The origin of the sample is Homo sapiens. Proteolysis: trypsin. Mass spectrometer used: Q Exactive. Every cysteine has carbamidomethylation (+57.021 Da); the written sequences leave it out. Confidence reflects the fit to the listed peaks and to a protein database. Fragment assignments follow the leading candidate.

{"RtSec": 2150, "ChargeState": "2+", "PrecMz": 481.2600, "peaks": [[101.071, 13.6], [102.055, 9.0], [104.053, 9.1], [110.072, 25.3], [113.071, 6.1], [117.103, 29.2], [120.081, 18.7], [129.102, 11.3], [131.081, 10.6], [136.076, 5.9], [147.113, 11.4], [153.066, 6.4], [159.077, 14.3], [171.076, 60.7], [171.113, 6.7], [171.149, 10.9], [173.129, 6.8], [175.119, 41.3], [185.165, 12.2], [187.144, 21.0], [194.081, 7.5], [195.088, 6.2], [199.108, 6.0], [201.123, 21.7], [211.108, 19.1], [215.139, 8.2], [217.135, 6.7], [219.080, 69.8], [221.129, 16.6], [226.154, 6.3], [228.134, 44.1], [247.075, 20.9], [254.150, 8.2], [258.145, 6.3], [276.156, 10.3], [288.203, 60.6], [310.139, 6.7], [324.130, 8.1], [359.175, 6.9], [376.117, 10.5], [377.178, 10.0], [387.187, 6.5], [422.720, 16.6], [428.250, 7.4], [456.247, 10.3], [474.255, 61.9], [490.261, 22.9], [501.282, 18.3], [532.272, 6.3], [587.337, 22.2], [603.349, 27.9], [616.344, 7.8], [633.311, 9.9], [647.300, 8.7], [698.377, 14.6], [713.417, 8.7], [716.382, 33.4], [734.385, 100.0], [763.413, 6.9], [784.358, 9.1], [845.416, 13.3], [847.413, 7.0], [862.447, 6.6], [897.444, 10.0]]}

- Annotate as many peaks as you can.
  - y6, 734.385
- b2, 228.134
- y1, 175.119
- y6-H2O, 716.382
- y5, 603.349
- y4, 490.261
- b2-NH3, 211.108
- y7-H2O^2+, 422.720
- imm. Q, 101.071
- y7-NH3, 845.416
- y3, 377.178
- imm. M, 104.053
- b3, 359.175
- y7, 862.447

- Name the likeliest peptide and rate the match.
  VQMLLSDR
ID confidence: 99%
Lower-ranked matches: none
Probably co-isolated: TGTIVVEGHELHDEDIR [z=4] - b2 159.077, y2 288.203, y4 532.272, y5 647.300, y6 784.358, y7 897.444